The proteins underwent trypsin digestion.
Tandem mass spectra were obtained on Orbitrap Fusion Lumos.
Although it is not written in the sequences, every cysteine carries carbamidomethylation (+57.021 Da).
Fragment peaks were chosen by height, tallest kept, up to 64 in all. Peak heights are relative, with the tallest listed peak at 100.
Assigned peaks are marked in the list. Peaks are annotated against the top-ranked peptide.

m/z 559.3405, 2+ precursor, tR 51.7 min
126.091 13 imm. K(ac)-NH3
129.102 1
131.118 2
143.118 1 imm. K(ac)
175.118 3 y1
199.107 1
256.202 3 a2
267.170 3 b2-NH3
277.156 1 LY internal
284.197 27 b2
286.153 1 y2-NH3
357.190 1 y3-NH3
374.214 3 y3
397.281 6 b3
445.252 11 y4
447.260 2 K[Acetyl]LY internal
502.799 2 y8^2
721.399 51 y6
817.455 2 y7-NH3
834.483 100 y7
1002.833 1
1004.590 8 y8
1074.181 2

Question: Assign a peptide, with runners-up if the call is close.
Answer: LK[Acetyl]LYLAAQR (confidence 90%)

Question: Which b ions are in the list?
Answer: b2 and b3.

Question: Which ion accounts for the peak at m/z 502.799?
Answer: Peak m/z 502.799 -> y8^2: the last 8 residues (KLYLAAQR), charge 2+.